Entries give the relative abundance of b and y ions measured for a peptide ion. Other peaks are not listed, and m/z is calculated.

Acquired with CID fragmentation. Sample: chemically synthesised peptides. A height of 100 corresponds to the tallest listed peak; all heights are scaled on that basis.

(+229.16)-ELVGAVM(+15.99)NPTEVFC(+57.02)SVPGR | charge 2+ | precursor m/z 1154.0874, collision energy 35
329.193 / 29 "y3+"
359.213 / 29 "b1+"
428.262 / 14 "y4+"
472.297 / 71 "b2+"
515.294 / 43 "y5+"
571.365 / 100 "b3+"
628.387 / 57 "b4+"
675.324 / 29 "y6+"
699.424 / 86 "b5+"
798.492 / 100 "b6+"
822.393 / 57 "y7+"
921.461 / 57 "y8+"
945.528 / 29 "b7+"
1059.571 / 43 "b8+"
1248.604 / 100 "y11+"
1362.647 / 86 "y12+"
1386.714 / 29 "b11+"
1485.782 / 43 "b12+"
1509.682 / 43 "y13+"
1608.751 / 29 "y14+"
1632.850 / 29 "b13+"
1679.788 / 29 "y15+"
1736.809 / 100 "y16+"
1792.881 / 14 "b14+"
1835.878 / 14 "y17+"
1948.962 / 14 "y18+"
1978.982 / 43 "b16+"

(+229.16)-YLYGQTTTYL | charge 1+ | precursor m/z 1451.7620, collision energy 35
506.318 / 23 "b2+"
669.381 / 40 "b3+"
726.402 / 19 "b4+"
854.461 / 66 "b5+"
946.452 / 3 "y8+"
955.509 / 51 "b6+"
1056.556 / 64 "b7+"
1059.536 / 4 "y9+"
1157.604 / 90 "b8+"
1320.667 / 100 "b9+"

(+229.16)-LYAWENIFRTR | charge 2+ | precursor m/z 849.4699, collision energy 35
276.167 / 6 "y2+"
343.254 / 41 "b1+"
432.268 / 6 "y3+"
506.318 / 41 "b2+"
561.296 / 3 "y8++"
577.355 / 35 "b3+"
579.336 / 12 "y4+"
596.815 / 6 "y9++"
678.346 / 15 "y10++"
692.420 / 9 "y5+"
711.890 / 29 "b9++"
762.414 / 56 "b10++"
763.434 / 44 "b4+"
806.463 / 100 "y6+"
892.477 / 97 "b5+"
935.506 / 9 "y7+"
1006.520 / 24 "b6+"
1119.604 / 21 "b7+"
1121.585 / 18 "y8+"
1192.622 / 15 "y9+"
1266.672 / 15 "b8+"
1355.686 / 21 "y10+"
1422.773 / 21 "b9+"
1523.821 / 29 "b10+"

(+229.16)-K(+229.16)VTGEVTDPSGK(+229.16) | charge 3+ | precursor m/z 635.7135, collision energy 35
294.218 / 1 "b1++"
309.195 / 5 "y4++"
343.752 / 2 "b2++"
376.276 / 2 "y1+"
394.276 / 4 "b3++"
422.786 / 1 "b4++"
433.297 / 5 "y2+"
487.308 / 25 "b5++"
520.329 / 7 "y3+"
536.842 / 19 "b6++"
587.428 / 19 "b1+"
617.382 / 86 "y4+"
644.879 / 100 "b8++"
693.406 / 1 "b9++"
732.409 / 6 "y5+"
736.922 / 2 "b10++"
833.457 / 7 "y6+"
932.525 / 2 "y7+"
973.608 / 2 "b5+"
1072.677 / 3 "b6+"
1118.589 / 1 "y9+"
1173.724 / 1 "b7+"
1288.751 / 5 "b8+"

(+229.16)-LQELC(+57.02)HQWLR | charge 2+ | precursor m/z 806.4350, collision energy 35
288.203 / 4 "y2+"
343.254 / 37 "b1+"
471.313 / 33 "b2+"
474.282 / 22 "y3+"
505.768 / 13 "b6++"
506.761 / 4 "y7++"
569.797 / 100 "b7++"
571.282 / 16 "y8++"
600.355 / 67 "b3+"
602.341 / 25 "y4+"
635.311 / 2 "y9++"
662.837 / 29 "b8++"
713.440 / 38 "b4+"
719.379 / 49 "b9++"
739.400 / 40 "y5+"
873.470 / 40 "b5+"
899.430 / 39 "y6+"
1010.529 / 31 "b6+"
1012.515 / 65 "y7+"
1138.588 / 33 "b7+"
1141.557 / 42 "y8+"
1269.616 / 64 "y9+"
1324.667 / 7 "b8+"
1437.751 / 31 "b9+"

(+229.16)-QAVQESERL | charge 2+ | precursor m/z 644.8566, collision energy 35
288.203 / 19 "y2+"
358.229 / 41 "b1+"
417.246 / 3 "y3+"
429.266 / 29 "b2+"
430.727 / 6 "y7++"
504.278 / 67 "y4+"
528.334 / 50 "b3+"
579.309 / 100 "b8++"
633.320 / 7 "y5+"
656.393 / 31 "b4+"
761.379 / 19 "y6+"
785.435 / 88 "b5+"
860.447 / 25 "y7+"
872.468 / 18 "b6+"
931.484 / 54 "y8+"
1001.510 / 46 "b7+"

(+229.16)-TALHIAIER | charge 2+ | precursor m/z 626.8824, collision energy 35
175.119 / 2 "y1+"
301.187 / 2 "y5++"
304.162 / 7 "y2+"
326.703 / 54 "b4++"
331.218 / 20 "b1+"
369.716 / 5 "y6++"
383.245 / 44 "b5++"
402.255 / 36 "b2+"
417.246 / 7 "y3+"
418.763 / 100 "b6++"
461.777 / 10 "y8++"
475.305 / 20 "b7++"
488.283 / 26 "y4+"
515.339 / 64 "b3+"
539.827 / 28 "b8++"
601.367 / 26 "y5+"
652.398 / 56 "b4+"
738.426 / 52 "y6+"
765.482 / 42 "b5+"
836.519 / 36 "b6+"
851.510 / 35 "y7+"
922.547 / 55 "y8+"
949.603 / 22 "b7+"
1078.646 / 66 "b8+"

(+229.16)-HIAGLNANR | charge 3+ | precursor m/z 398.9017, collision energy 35
175.119 / 8 "y1+"
184.118 / 3 "b1++"
237.625 / 9 "y4++"
240.660 / 46 "b2++"
276.179 / 74 "b3++"
289.162 / 12 "y2+"
294.167 / 6 "y5++"
304.690 / 56 "b4++"
322.677 / 7 "y6++"
358.196 / 16 "y7++"
360.199 / 33 "y3+"
361.232 / 40 "b5++"
367.229 / 92 "b1+"
414.738 / 7 "y8++"
418.253 / 25 "b6++"
453.772 / 13 "b7++"
474.242 / 100 "y4+"
480.313 / 40 "b2+"
510.793 / 7 "b8++"
551.350 / 18 "b3+"
587.326 / 10 "y5+"
608.372 / 37 "b4+"
644.347 / 80 "y6+"
715.385 / 14 "y7+"
721.456 / 8 "b5+"

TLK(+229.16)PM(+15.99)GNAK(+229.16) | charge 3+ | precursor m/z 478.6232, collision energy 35
286.702 / 2 "b3++"
376.276 / 9 "y1+"
383.210 / 3 "y5++"
408.746 / 5 "b5++"
431.736 / 100 "y6++"
437.257 / 4 "b6++"
447.313 / 9 "y2+"
494.278 / 4 "b7++"
529.797 / 7 "b8++"
561.356 / 3 "y3+"
572.397 / 64 "b3+"
610.365 / 10 "y7++"
618.377 / 6 "y4+"
862.465 / 1 "y6+"